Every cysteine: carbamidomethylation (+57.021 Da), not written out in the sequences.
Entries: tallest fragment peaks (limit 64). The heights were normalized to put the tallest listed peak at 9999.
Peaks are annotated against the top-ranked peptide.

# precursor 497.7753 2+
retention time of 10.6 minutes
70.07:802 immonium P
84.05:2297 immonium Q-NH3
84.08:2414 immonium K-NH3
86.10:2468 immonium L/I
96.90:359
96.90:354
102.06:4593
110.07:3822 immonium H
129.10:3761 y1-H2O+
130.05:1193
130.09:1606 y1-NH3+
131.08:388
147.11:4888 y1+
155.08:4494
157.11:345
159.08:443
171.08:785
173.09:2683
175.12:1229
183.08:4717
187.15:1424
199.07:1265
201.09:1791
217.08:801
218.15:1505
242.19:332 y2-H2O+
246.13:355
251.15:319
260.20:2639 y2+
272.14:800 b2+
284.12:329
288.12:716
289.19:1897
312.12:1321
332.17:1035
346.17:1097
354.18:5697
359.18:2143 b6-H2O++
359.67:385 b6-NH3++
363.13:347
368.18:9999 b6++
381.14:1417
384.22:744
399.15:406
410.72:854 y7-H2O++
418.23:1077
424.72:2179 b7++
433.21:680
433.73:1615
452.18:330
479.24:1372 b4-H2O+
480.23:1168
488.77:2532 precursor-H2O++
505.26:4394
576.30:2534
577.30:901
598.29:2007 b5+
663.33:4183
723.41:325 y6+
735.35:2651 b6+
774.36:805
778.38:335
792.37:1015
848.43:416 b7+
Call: RN(deam)PQTHLK
Probability: 90%
Alternatives: none in contention
Formula: C42H71N15O13
Share of listed intensity explained: 45%
Neutral mass: 993.536 Da
Order not fixed by the main ion series: R1-N2, P3-T5

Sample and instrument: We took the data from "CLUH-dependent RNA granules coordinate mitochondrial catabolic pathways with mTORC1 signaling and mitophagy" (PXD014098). Source species: Mus musculus. Conditions of this sample: material: primary hepatocytes; genotype: liver-specific Cluh knockout. Cleavage enzyme: trypsin. Fragmentation was carried out by HCD, with Q Exactive as the instrument.